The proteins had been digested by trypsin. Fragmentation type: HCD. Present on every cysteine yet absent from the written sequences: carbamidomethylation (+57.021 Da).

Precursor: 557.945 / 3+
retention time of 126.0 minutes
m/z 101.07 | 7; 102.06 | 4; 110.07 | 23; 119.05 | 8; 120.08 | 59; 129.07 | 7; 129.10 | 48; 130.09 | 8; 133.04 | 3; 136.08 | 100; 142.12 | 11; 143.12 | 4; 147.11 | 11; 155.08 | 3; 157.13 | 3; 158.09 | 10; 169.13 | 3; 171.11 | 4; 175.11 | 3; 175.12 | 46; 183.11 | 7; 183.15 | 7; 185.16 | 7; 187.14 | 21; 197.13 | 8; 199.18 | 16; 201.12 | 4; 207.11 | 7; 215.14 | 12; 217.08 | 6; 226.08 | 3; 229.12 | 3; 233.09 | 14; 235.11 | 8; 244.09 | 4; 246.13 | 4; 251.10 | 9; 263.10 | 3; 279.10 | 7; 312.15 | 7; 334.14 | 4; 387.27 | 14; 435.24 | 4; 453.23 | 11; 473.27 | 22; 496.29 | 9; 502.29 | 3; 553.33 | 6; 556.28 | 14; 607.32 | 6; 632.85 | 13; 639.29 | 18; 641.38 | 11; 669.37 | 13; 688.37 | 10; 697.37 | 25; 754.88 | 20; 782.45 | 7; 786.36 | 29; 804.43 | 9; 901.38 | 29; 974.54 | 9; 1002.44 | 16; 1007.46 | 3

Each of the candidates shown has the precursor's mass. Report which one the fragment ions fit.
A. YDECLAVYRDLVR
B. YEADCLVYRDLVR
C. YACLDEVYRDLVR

YDECLAVYRDLVR, labeled A. The number of matched b and y ions is 8 for A, 4 for B and 5 for C.

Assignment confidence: 99%
Identified fragments:
- 102.06: immonium E
- 133.04: immonium C(cam)
- 136.08: immonium Y
- 158.09: y1-17
- 175.12: y1
- 251.10: a2
- 279.10: b2
- 387.27: y3
- 496.29: y8^2
- 502.29: y4
- 632.85: y10^2
- 641.38: y5-17
- 688.37: y11-18^2
- 697.37: y11^2
- 754.88: y12^2
- 804.43: y6-17
- 974.54: y8-17